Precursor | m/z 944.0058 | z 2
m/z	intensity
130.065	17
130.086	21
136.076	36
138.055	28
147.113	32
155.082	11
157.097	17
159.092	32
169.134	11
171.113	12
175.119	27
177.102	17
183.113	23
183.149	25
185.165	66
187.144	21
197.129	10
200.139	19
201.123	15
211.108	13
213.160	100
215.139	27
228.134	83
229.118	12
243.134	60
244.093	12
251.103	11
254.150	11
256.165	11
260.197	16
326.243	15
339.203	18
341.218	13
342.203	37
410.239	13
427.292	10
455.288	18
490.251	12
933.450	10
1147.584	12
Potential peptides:
1. LVLEVWTLTNEVDDLK (confidence 90%)
PTMs: none | Chemical formula: C86H139N19O28 | Monoisotopic mass: 1886.0037 Da | Precursor error: -3.5 ppm | Matched intensity: 40% | Backbone bonds with an ion: 8 of 15 | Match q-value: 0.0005 | Precursor neutral mass: 1885.997 Da | Order not shown by the fragments: L1-V2, V5-W6, T7-L8, T9-V12
Peak assignments:
130.065	17	?
130.086	21	y_1-NH3
136.076	36	?
138.055	28	?
147.113	32	y_1
155.082	11	?
157.097	17	?
159.092	32	imm W
169.134	11	?
171.113	12	?
175.119	27	?
177.102	17	?
183.113	23	?
183.149	25	?
185.165	66	a_2
187.144	21	?
197.129	10	?
200.139	19	?
201.123	15	?
211.108	13	?
213.160	100	b_2
215.139	27	?
228.134	83	?
229.118	12	?
243.134	60	?
244.093	12	?
251.103	11	?
254.150	11	?
256.165	11	?
260.197	16	y_2
326.243	15	b_3
339.203	18	?
341.218	13	?
342.203	37	internal-VLE
410.239	13	?
427.292	10	a_4
455.288	18	b_4
490.251	12	y_4
933.450	10	y_8
1147.584	12	y_10

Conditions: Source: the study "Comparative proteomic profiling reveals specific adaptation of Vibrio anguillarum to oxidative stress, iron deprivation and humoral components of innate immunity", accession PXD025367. Sample details: organism: Vibrio anguillarum. The digestion used trypsin. Measured on Q Exactive (HCD).